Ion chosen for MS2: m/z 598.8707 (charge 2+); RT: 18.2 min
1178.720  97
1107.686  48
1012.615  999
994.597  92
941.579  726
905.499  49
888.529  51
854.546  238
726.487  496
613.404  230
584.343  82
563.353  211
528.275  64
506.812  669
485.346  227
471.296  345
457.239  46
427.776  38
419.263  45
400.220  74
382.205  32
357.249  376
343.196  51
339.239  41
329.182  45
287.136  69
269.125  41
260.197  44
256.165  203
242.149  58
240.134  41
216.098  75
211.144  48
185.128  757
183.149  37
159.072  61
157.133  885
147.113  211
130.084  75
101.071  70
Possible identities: {"ALASQLQKPIK": "near certain, 99%"}
PTMs: none
Error: -1.7 ppm
Matched intensity: 94%
Bonds covered: 10 of 10
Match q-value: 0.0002
Measured neutral mass: 1195.727 Da
Order taken from the database: none
Fragment assignments: 147.113 [y1 +K] | 260.197 [y2 +I] | 357.249 [y3 +P] | 485.346 [y4 +K] | 613.404 [y5 +Q] | 726.487 [y6 +L] | 854.546 [y7 +Q] | 427.776 [y7++] | 941.579 [y8 +S] | 471.296 [y8++] | 1012.615 [y9 +A] | 506.812 [y9++] | 563.353 [y10++ +L] | 185.128 [b2 +AL] | 256.165 [b3 +A] | 343.196 [b4 +S] | 584.343 [b6 +QL] | 339.239 [y3-H2O] | 419.263 [y7-NH3++] | 994.597 [y9-H2O] | 1107.686 [y10-H2O] | 157.133 [a2] | 183.149 [int. PI-CO] | 211.144 [int. PI] | 216.098 [int. SQ] | 242.149 [int. QL] | 269.125 [int. ASQ-H2O] | 287.136 [int. ASQ] | 329.182 [int. SQL] | 400.220 [int. LASQ] | 457.239 [int. SQLQ] | 101.071 [Q immonium]

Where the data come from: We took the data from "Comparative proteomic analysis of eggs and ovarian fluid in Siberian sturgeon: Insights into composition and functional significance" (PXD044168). Sample species: Acipenser baerii. Egg proteins extracted in urea/CHAPS lysis buffer; FASP digestion with TCEP/MMTS and trypsin; Evosep One 88 min gradient on C18 AQ column; Orbitrap Exploris 480 data-dependent acquisition, top 40, HCD NCE 30%. Peptides were generated by digestion with trypsin. Instrument used: Orbitrap Exploris 480.